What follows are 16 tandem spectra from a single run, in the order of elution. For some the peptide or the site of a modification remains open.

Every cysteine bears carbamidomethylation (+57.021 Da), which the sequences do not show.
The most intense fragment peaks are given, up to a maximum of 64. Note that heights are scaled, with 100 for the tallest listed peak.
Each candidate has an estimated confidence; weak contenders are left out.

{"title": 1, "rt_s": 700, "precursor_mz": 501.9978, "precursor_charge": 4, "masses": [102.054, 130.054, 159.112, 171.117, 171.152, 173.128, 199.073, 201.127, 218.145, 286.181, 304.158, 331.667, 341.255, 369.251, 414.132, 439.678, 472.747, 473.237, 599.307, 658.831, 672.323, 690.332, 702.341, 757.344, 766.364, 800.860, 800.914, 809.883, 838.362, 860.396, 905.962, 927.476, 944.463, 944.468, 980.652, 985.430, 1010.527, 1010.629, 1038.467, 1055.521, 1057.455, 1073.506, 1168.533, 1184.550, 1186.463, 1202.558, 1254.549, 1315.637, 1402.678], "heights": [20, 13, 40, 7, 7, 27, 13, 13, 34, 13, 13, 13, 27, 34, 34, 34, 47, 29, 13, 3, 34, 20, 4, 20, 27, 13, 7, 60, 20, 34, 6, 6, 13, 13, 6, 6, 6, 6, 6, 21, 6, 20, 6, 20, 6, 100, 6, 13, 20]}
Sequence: SVVTSESLEEPSQREEAK
ID confidence: probable
Assignments:
102.054  E immonium
159.112  a(2)
201.127  y(2)-NH3
286.181  b(3)
472.747  y(8)^2+
672.323  b(7)-H2O
690.332  b(7)
766.364  y(13)^2+
809.883  y(14)^2+
860.396  y(15)^2+
944.468  y(8)
1055.521  y(9)-H2O
1073.506  y(9)
1184.550  y(10)-H2O
1202.558  y(10)
1315.637  y(11)
1402.678  y(12)

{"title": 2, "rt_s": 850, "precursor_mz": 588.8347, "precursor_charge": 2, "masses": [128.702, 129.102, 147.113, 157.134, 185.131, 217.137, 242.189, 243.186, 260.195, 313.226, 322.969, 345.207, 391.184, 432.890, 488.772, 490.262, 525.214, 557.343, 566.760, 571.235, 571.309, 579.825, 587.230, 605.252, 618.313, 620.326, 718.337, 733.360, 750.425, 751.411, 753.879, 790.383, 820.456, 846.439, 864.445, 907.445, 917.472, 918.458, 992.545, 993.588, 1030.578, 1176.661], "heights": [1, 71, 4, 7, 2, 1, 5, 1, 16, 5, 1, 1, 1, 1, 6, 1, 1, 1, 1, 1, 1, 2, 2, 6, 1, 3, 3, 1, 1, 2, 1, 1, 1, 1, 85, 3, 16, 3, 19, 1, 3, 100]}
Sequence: ALKPFSTGDIK
ID confidence: confident
Assignments:
129.102  y(1)-H2O
147.113  y(1)
157.134  a(2)
185.131  b(2)
260.195  y(2)
313.226  b(3)
557.343  b(5)
579.825  precursor-H2O^2+
605.252  int. PFSTGD
620.326  y(6)
846.439  y(8)-H2O
864.445  y(8)
917.472  b(9)
992.545  y(9)
1176.661  precursor

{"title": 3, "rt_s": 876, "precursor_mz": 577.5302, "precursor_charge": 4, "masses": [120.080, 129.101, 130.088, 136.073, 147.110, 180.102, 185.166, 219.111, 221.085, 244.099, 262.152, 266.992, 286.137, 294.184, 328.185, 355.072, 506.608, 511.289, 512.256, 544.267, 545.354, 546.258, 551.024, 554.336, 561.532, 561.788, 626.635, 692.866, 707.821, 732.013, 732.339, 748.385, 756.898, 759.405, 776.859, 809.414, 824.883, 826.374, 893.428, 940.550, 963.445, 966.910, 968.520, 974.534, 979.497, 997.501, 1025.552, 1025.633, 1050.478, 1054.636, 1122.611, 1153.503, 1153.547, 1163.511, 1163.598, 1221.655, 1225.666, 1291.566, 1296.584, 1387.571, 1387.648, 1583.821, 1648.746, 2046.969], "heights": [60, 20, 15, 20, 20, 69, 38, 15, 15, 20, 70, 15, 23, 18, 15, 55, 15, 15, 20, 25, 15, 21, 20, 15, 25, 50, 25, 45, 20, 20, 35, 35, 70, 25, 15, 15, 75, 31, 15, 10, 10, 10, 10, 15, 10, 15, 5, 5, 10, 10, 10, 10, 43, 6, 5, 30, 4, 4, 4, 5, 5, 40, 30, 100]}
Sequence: LM(+15.99)GLDLPHGGHLSHGYQTDSR
ID confidence: probable
Assignments:
136.073  Y immonium
262.152  y(2)
546.258  b(5)
561.532  precursor-CH4SO^4+
561.788  precursor-CH4SO^4+ 13C
707.821  y(13)^2+
732.013  y(20)^3+
824.883  y(15)^2+
826.374  y(7)
963.445  y(8)
1050.478  y(9)
1648.746  y(15)
2046.969  y(19)

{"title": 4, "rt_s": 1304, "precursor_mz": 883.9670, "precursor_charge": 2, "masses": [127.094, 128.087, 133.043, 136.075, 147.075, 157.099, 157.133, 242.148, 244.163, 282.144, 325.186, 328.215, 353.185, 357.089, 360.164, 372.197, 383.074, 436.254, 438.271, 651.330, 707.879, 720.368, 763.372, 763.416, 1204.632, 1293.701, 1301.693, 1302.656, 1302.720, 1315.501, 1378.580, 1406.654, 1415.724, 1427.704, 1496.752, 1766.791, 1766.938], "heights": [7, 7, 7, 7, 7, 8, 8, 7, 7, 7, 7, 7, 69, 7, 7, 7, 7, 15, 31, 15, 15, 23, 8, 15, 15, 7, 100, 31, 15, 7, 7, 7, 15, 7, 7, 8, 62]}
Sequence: (-17.03)-QAVAIPSVSSDESLRPK
ID confidence: probable
Assignments:
242.148  int. AVA
244.163  y(2)
282.144  b(3)
325.186  a(4)
353.185  b(4)
651.330  y(12)^2+
707.879  y(13)^2+
1204.632  y(11)
1301.693  y(12)

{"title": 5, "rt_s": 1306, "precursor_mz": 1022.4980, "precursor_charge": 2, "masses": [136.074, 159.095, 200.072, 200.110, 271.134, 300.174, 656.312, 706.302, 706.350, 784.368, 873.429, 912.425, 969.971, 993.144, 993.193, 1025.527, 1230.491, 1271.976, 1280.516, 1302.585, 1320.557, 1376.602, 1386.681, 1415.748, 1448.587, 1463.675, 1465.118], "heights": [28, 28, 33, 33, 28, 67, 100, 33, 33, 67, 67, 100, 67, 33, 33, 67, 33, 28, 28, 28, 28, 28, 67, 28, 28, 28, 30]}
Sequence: WIETQDVFLQQHNTER
ID confidence: probable
Assignments:
159.095  W immonium
300.174  b(2)
656.312  y(5)
784.368  y(6)
912.425  y(7)
1025.527  y(8)
1386.681  y(11)

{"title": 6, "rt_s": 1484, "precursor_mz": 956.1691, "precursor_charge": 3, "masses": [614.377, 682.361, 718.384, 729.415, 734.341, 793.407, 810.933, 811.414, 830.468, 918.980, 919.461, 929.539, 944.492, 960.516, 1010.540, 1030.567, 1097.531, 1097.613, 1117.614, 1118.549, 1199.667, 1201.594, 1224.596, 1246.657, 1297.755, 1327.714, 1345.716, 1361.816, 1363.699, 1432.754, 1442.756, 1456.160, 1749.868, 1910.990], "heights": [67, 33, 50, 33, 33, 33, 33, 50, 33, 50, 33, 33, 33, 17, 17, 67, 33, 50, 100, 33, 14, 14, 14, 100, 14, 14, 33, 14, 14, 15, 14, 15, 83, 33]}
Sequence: HEHKQKLEAYVASVESTVTDPVLSAK
ID confidence: probable
Assignments:
614.377  y(6)
682.361  b(11)^2+
729.415  y(7)
793.407  y(16)-NH3^2+
810.933  b(14)^2+
830.468  y(8)
918.980  b(16)^2+
929.539  y(9)
1030.567  y(10)
1117.614  y(11)
1118.549  b(20)-NH3^2+
1246.657  y(12)
1327.714  y(13)-H2O
1345.716  y(13)
1363.699  b(11)
1432.754  y(14)
1749.868  b(15)

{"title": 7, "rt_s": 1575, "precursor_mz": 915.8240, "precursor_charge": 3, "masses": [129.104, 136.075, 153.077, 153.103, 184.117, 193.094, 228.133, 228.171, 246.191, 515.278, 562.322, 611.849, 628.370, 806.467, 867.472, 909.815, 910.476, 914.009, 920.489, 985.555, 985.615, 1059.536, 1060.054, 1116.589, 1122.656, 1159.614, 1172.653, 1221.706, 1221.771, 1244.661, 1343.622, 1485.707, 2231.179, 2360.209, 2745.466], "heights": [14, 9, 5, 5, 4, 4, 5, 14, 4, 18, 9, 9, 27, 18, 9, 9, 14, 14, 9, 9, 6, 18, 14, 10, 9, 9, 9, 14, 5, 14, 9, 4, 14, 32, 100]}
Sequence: SAVKELYEVDVQYVHTLVRPNGTK
ID confidence: probable
Assignments:
129.104  y(1)-H2O
136.075  Y immonium
228.133  int. VQ
228.171  int. VK
515.278  b(5)
628.370  b(6)
806.467  y(14)^2+
909.815  precursor-H2O^3+
920.489  b(8)
1059.536  y(18)^2+
1122.656  y(10)
1221.706  y(11)
1244.661  y(21)^2+
2231.179  y(19)
2360.209  y(20)
2745.466  precursor

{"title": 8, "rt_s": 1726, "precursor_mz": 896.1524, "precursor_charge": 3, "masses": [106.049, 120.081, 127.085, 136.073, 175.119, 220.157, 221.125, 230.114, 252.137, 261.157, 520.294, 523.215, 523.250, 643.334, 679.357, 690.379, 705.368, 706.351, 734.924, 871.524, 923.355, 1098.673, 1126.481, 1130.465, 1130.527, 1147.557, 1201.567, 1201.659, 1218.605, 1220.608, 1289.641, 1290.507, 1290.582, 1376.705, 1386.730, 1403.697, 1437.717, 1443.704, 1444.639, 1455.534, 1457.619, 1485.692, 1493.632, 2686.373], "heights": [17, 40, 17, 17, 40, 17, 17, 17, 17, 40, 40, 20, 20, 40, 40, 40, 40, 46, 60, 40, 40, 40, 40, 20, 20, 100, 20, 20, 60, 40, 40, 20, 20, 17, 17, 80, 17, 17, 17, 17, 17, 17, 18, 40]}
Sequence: FISKPNAIILSVNAANTDLANSDGLK
ID confidence: possible
Assignments:
120.081  F immonium
261.157  b(2)
734.924  b(14)^2+
1130.527  y(11)-NH3
1147.557  y(11)
1201.567  y(12)-NH3
1218.605  y(12)
1289.641  y(13)
1403.697  y(14)
1485.692  y(15)-NH3

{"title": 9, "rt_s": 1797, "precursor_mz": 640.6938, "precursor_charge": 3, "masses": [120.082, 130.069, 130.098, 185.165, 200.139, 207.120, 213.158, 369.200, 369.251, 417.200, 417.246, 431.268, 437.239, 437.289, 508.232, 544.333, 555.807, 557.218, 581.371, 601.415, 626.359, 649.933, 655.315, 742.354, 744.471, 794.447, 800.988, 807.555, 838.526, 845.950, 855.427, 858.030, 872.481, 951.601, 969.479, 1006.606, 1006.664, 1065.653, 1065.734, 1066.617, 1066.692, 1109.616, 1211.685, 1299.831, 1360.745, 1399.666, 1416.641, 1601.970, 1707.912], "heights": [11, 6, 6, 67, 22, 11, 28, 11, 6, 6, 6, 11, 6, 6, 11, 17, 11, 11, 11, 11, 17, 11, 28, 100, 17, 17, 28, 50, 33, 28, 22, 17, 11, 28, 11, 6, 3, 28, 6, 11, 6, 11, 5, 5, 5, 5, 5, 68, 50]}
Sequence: IVVVRAEALNISGEFFR
ID confidence: probable
Assignments:
120.082  F immonium
185.165  a(2)
213.158  b(2)
655.315  y(5)
742.354  y(6)
838.526  b(8)
845.950  y(15)-NH3^2+
855.427  y(7)
951.601  b(9)
969.479  y(8)
1065.653  b(10)
1707.912  y(15)

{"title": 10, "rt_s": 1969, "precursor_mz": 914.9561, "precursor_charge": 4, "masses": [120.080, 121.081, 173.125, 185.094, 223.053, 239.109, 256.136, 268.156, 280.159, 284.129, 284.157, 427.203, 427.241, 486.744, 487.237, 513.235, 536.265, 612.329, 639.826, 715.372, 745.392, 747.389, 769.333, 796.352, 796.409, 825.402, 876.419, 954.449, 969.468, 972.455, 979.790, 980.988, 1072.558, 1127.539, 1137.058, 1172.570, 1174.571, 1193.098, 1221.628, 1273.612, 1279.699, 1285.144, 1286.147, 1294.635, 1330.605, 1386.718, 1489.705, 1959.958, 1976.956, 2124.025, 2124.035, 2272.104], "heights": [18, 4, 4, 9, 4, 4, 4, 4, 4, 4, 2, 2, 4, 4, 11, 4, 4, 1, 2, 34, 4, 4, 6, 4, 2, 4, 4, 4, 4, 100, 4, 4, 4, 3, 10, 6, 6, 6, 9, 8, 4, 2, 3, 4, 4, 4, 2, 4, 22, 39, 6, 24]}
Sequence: HTKPGLLSMANAGPNTNGSQFFITTVPCPWLDGK
ID confidence: probable
Assignments:
120.080  F immonium
239.109  b(2)
536.265  y(9)^2+
639.826  b(13)^2+
715.372  y(6)
745.392  b(15)^2+
769.333  int. PCPWLD
954.449  y(8)-H2O
972.455  y(8)
1127.539  b(22)-NH3^2+
1172.570  y(10)
1221.628  b(12)
1273.612  y(11)
1285.144  b(25)-NH3^2+
1386.718  y(12)
1959.958  b(20)-NH3
1976.956  b(20)
2124.025  b(21)

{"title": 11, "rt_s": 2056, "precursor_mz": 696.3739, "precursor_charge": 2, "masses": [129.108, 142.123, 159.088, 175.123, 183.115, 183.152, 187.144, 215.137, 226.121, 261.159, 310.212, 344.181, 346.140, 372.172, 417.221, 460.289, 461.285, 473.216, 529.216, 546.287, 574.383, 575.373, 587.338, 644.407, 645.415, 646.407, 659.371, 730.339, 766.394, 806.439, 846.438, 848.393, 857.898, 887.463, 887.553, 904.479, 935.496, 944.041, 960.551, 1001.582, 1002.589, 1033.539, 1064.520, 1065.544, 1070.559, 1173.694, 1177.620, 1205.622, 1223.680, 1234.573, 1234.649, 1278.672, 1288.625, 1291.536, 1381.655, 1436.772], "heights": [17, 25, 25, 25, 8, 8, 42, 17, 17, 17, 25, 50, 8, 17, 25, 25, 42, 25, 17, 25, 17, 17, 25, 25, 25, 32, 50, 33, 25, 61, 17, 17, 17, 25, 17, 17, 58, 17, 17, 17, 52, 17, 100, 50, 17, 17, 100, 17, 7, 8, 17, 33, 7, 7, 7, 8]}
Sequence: ITLEEFIELER
ID confidence: likely
Other contenders: ITLEEFLELER [unlikely]
Assignments under the best match:
187.144  a(2)
215.137  b(2)
310.212  b(3)-H2O
344.181  int. TLE
546.287  y(4)
659.371  y(5)
806.439  y(6)
935.496  y(7)
1064.520  y(8)
1070.559  b(9)-H2O
1177.620  y(9)
1278.672  y(10)

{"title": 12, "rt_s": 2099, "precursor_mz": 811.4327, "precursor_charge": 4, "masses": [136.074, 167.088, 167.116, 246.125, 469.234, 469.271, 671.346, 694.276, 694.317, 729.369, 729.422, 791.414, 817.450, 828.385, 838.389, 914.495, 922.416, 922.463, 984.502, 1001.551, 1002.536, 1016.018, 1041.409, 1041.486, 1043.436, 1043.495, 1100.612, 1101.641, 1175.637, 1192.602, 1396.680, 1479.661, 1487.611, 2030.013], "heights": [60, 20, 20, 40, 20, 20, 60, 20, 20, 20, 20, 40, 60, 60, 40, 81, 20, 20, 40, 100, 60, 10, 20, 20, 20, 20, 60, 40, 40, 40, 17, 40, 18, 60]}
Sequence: EVKENADAGKLVEAFGAGTAAIVSPIGNISWK
ID confidence: possible
Assignments:
469.234  b(4)-NH3
671.346  b(6)
817.450  y(7)
914.495  y(8)
984.502  y(9)-NH3
1001.551  y(9)
1100.612  y(10)
2030.013  b(21)

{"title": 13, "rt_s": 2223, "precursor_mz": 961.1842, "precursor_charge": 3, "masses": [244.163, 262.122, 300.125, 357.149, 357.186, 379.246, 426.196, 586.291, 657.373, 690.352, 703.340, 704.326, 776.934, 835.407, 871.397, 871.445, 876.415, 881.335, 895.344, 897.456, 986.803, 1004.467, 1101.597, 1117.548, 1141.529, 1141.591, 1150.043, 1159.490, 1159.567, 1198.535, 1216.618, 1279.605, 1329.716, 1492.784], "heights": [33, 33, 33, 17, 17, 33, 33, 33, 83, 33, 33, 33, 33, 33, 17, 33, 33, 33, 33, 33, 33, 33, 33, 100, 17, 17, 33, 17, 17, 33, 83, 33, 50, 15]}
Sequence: DILKSETCGLVIPELNLDLTPGTLGGR
ID confidence: possible
Assignments:
657.373  y(7)
776.934  y(15)^2+
1004.467  b(9)
1117.548  b(10)
1216.618  b(11)
1329.716  b(12)

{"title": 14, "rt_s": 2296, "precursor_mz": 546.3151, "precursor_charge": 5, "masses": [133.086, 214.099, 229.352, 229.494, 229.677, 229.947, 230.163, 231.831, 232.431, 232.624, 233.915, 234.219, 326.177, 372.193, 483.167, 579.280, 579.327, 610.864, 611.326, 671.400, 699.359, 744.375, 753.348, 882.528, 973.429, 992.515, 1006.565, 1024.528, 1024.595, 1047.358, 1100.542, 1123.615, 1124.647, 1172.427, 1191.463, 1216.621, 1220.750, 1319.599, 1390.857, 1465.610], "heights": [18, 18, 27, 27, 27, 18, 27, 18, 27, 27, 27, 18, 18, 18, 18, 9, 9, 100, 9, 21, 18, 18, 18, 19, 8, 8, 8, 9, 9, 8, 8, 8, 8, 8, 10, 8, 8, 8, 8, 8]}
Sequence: SLGNVIDPIDVITGIPLQTLHDKLR
ID confidence: probable
Assignments:
326.177  int. IDP
372.193  b(4)
610.864  y(10)^2+
882.528  y(7)
1024.528  b(10)
1123.615  b(11)
1390.857  y(12)

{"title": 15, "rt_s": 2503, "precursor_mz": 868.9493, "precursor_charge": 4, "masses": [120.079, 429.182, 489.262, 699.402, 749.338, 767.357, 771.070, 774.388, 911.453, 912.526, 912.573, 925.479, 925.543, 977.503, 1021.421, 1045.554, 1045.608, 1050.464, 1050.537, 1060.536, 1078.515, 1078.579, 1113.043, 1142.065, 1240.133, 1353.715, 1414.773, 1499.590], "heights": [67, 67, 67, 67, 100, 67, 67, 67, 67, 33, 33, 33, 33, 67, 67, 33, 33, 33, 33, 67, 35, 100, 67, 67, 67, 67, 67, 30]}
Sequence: THLQDATPLTLGQEFSGYVQQLTNGIERVEK
ID confidence: possible
Assignments:
120.079  F immonium
489.262  b(9)^2+
767.357  b(7)
977.503  b(9)
1045.554  y(9)
1060.536  b(10)-H2O
1113.043  y(19)^2+
1240.133  y(22)-NH3^2+
1353.715  y(24)^2+
1414.773  y(12)

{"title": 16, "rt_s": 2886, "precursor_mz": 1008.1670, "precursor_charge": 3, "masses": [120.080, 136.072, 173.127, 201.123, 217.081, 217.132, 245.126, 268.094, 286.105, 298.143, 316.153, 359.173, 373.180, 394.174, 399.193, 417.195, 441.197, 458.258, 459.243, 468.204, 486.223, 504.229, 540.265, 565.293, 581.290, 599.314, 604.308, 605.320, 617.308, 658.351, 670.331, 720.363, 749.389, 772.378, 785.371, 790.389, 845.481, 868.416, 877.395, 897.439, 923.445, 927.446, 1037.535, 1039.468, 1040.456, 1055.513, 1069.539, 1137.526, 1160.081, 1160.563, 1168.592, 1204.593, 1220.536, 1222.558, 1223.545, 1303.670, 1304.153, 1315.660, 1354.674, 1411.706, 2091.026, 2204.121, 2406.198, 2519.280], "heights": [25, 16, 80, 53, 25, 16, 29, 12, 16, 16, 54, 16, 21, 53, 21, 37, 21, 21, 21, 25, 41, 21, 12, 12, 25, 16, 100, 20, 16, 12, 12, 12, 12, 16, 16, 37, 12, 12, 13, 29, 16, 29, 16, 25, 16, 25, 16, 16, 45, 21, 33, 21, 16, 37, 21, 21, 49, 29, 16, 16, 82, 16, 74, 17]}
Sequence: SLDTSLSDLGIDYVDLFLQHWPICSK
ID confidence: confident
Assignments:
120.080  F immonium
173.127  a(2)
201.123  b(2)
217.081  int. DT
245.126  y(4)-H2O^2+
298.143  b(3)-H2O
316.153  b(3)
394.174  y(3)
399.193  b(4)-H2O
417.195  b(4)
486.223  b(5)-H2O
504.229  b(5)
599.314  b(6)-H2O
604.308  y(5)
617.308  b(6)
772.378  y(12)^2+
790.389  y(6)
927.446  y(7)
1055.513  y(8)
1160.081  y(19)^2+
1168.592  y(9)
1303.670  y(22)^2+
1315.660  y(10)
1411.706  y(24)^2+
2091.026  y(17)
2204.121  y(18)
2406.198  y(20)
2519.280  y(21)

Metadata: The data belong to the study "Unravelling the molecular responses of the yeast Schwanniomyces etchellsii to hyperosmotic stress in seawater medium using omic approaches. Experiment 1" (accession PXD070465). Protease: trypsin. Spectrometer: TripleTOF 6600+.